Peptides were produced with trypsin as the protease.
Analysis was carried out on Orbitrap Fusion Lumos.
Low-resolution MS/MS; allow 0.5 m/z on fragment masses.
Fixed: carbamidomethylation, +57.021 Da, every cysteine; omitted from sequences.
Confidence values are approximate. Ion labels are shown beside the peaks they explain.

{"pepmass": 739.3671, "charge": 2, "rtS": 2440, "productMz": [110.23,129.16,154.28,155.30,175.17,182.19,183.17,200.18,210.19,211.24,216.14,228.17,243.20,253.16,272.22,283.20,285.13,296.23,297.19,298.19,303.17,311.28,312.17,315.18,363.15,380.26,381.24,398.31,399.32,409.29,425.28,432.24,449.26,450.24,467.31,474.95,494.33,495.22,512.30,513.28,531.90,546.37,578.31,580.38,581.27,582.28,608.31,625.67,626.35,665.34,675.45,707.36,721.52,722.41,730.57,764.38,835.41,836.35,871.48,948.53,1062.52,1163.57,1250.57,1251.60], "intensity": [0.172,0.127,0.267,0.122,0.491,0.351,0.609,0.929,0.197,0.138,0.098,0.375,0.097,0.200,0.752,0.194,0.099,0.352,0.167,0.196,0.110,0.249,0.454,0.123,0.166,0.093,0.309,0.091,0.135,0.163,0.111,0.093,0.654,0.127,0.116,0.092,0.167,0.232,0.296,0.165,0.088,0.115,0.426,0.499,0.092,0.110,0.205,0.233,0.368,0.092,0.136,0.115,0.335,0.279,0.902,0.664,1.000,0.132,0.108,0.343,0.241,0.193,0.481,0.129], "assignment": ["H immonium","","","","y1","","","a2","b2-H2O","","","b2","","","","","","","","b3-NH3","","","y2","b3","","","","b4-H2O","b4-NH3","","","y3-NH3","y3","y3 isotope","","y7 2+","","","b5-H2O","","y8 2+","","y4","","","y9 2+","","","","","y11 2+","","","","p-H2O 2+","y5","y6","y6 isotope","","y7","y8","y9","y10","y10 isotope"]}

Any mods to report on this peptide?
No reportable modification.

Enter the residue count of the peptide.
It contains 12 residues.

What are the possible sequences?
QVSTNLAWEHHR [confident, 99%]

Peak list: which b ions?
b2 and b3.

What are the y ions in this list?
y1, y2, y3, y4, y5, y6, y7, y8, y9, y10 and y11.